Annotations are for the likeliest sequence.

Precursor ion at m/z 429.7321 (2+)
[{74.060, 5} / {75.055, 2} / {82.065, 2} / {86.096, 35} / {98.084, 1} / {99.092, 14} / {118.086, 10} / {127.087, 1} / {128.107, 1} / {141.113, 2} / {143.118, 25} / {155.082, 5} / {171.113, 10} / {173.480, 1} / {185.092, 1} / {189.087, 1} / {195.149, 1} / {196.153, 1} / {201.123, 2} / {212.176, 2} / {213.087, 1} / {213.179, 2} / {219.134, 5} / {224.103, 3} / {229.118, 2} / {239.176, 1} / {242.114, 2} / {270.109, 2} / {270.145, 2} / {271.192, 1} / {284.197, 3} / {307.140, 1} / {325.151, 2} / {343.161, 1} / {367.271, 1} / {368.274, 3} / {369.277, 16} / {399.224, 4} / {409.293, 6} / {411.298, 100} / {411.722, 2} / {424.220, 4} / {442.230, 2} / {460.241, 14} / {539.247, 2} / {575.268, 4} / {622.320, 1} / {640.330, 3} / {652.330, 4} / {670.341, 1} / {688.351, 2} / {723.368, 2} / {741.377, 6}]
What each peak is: 74.060 [imm T], 86.096 [imm L/I], 118.086 [y1], 143.118 [a2], 171.113 [b2], 201.123 [y2-H2O], 219.134 [y2], 224.103 [int PGS-H2O], 242.114 [int PGS], 270.109 [int DPG], 284.197 [b3], 343.161 [int PGST], 399.224 [b4], 442.230 [y5-H2O], 460.241 [y5], 575.268 [y6], 622.320 [b7-H2O], 640.330 [b7], 670.341 [y7-H2O], 688.351 [y7], 723.368 [b8-H2O], 741.377 [b8]
Peptide call: GIIDPGSTV, confident, 99%
Modified residues: none
Elemental formula: C37H63N9O14
Error: +0.2 ppm
Intensity explained: 43%
Bonds covered: 5 of 8
Organism: Homo sapiens
Observed mass: 857.450 Da

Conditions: Sample source (organism): Homo sapiens. Enzyme field: none; sample not digested. Spectra were acquired by HCD fragmentation; the instrument was Orbitrap Fusion.